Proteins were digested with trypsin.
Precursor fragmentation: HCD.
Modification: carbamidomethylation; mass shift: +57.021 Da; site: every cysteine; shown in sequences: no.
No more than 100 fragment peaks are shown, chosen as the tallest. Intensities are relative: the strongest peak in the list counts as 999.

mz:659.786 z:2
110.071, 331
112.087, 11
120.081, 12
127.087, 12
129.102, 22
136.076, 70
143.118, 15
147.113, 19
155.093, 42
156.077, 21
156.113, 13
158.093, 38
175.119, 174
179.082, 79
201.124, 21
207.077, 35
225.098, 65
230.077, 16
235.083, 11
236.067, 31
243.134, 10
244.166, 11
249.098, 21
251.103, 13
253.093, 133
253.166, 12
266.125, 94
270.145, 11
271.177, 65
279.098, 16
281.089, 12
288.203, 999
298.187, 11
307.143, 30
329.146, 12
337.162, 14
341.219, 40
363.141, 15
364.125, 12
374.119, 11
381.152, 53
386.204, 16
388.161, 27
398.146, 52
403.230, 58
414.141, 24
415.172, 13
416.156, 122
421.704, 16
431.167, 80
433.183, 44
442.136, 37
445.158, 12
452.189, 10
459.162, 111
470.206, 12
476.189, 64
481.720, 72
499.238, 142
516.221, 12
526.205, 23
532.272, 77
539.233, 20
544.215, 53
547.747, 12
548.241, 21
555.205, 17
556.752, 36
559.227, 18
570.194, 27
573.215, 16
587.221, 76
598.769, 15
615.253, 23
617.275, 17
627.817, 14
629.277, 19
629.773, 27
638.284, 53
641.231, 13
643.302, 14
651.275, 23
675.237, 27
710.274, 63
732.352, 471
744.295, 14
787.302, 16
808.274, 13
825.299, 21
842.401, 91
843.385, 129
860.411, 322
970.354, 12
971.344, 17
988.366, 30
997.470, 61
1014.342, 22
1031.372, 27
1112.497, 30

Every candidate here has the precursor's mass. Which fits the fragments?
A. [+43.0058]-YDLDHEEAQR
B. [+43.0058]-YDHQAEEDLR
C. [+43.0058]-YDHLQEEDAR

B: [+43.0058]-YDHQAEEDLR.

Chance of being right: 99%
Annotation: 175.119 [y1], 288.203 [y2], 403.230 [y3], 532.272 [y4], 732.352 [y6], 860.411 [y7], 997.470 [y8], 499.238 [y8(2+)], 1112.497 [y9], 556.752 [y9(2+)], 207.077 [b1], 459.162 [b3], 587.221 [b4], 787.302 [b6], 1031.372 [b8], 158.093 [y1-NH3], 271.177 [y2-NH3], 386.204 [y3-NH3], 643.302 [y5-H2O], 842.401 [y7-H2O], 843.385 [y7-NH3], 421.704 [y7-H2O(2+)], 547.747 [y9-H2O(2+)], 548.241 [y9-NH3(2+)], 570.194 [b4-NH3], 641.231 [b5-NH3], 1014.342 [b8-NH3], 179.082 [a1], 431.167 [a3], 559.227 [a4], 651.275 [precursor-NH3(2+)], 225.098 [int DH-CO], 253.093 [int DH], 266.125 [int HQ], 329.146 [int QAE], 337.162 [int HQA], 374.119 [int EED], 381.152 [int DHQ], 445.158 [int AEED], 452.189 [int DHQA], 110.071 [Imm-H], 112.087 [Imm-R-NH3], 136.076 [Imm-Y]